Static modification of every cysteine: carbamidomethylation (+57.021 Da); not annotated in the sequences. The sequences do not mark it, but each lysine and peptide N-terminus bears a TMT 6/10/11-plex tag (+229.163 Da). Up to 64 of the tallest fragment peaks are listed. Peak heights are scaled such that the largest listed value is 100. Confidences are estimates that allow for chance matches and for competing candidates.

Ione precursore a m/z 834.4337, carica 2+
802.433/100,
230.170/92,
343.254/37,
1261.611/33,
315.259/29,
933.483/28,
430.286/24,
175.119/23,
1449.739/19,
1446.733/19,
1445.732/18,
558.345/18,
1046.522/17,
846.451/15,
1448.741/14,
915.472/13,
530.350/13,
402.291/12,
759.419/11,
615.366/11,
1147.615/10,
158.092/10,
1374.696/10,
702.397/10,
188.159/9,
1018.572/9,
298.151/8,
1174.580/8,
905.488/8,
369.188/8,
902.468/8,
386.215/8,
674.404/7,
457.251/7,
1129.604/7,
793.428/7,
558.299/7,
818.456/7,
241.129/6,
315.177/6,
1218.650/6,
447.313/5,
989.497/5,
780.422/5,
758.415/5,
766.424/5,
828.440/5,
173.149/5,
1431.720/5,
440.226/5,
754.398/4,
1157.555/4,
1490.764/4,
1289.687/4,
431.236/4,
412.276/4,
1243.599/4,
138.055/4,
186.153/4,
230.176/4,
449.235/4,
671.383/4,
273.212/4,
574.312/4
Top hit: LSQGSGSSITAAGM(+15.99)R [0.99]
PTMs: oxidation on M14
Calculated mass: 1666.8511 Da
Error: +1.0 ppm
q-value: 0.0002
Precursor neutral mass: 1666.853 Da
Order taken from the database: I9-T10, G13-M14
Fragment ions:
802.433/100 precursor-64^2+,
230.170/92 whole tag,
343.254/37 b1,
1261.611/33 y14-64,
315.259/29 a1,
933.483/28 b8,
430.286/24 b2,
175.119/23 y1,
1449.739/19 n/a,
1446.733/19 n/a,
1445.732/18 n/a,
558.345/18 b3,
1046.522/17 y12-64,
846.451/15 b7,
1448.741/14 n/a,
915.472/13 b8-18,
530.350/13 a3,
402.291/12 a2,
759.419/11 b6,
615.366/11 b4,
1147.615/10 b10,
158.092/10 y1-17,
1374.696/10 n/a,
702.397/10 b5,
188.159/9 n/a,
1018.572/9 n/a,
298.151/8 n/a,
1174.580/8 y13-64,
905.488/8 a8,
369.188/8 n/a,
902.468/8 y10-64,
386.215/8 y4-64,
674.404/7 a5,
457.251/7 y5-64,
1129.604/7 b10-18,
793.428/7 n/a,
558.299/7 y6-64,
818.456/7 a7,
241.129/6 n/a,
315.177/6 y3-64,
1218.650/6 b11,
447.313/5 n/a,
989.497/5 y11-64,
780.422/5 n/a,
758.415/5 y8-64,
766.424/5 n/a,
828.440/5 b7-18,
173.149/5 n/a,
1431.720/5 n/a,
440.226/5 n/a,
754.398/4 n/a,
1157.555/4 n/a,
1490.764/4 n/a,
1289.687/4 b12,
431.236/4 n/a,
412.276/4 b2-18,
1243.599/4 n/a,
138.055/4 n/a,
186.153/4 n/a,
230.176/4 n/a,
449.235/4 n/a,
671.383/4 y7-64,
273.212/4 n/a,
574.312/4 n/a

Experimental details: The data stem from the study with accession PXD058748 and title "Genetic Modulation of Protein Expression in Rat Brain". Taxonomy: Rattus norvegicus. Recorded for this sample: material: whole brain. Cleavage enzyme: trypsin. Spectra were acquired by HCD fragmentation; the instrument was Orbitrap Fusion.